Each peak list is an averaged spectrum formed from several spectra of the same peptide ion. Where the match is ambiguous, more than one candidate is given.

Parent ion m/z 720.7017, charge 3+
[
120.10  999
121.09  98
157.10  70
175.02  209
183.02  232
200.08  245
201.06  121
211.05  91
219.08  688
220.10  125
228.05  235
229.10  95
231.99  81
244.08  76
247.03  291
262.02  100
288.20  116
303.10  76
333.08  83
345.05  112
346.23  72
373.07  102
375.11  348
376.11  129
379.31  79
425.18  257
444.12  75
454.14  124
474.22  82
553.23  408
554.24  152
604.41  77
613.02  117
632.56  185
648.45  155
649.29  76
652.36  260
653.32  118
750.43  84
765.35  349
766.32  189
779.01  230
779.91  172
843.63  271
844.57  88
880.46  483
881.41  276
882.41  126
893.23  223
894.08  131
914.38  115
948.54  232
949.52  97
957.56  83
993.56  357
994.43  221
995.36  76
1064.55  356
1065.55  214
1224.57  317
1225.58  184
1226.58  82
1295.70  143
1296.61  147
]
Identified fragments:
m/z 175.02: y1+
m/z 288.20: y2+
m/z 425.18: y3+
m/z 553.23: y4+
m/z 652.36: y5+
m/z 765.35: y6+
m/z 880.46: y7+
m/z 993.56: y8+
m/z 1064.55: y9+
m/z 1224.57: y10+
m/z 613.02: y10++
m/z 1295.70: y11+
m/z 648.45: y11++
m/z 750.43: y13++
m/z 779.01: y14++
m/z 843.63: y15++
m/z 893.23: y16++
m/z 957.56: y17++
m/z 247.03: b2+
m/z 303.10: b5++
m/z 157.10: y1-H2O+
m/z 948.54: y17-H2O++
m/z 219.08: a2+
m/z 120.10: immonium F
m/z 554.24: y4+ M+1
m/z 653.32: y5+ M+1
m/z 766.32: y6+ M+1
m/z 881.41: y7+ M+1
m/z 994.43: y8+ M+1
m/z 1065.55: y9+ M+1
m/z 1225.58: y10+ M+1
Plausible peptides: {"FVQ(deam)VEGGFAC(cam)ALDLVQHIR": "98%"}
PTMs: deamidation on Q3 and carbamidomethylation on C10 | Chemical formula: C97H150N26O28S | Share of listed intensity explained: 67% | Cleavages seen: 16 of 18 | Protein match: Methylenetetrahydrofolate reductase (NADH) 1 (Q9SE94) | Residues the ladder does not order: F1-V2, G7-F8

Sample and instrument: The material is from Zea mays. Fragment ions were generated by HCD. Expect fragment mass errors of up to 0.5 m/z.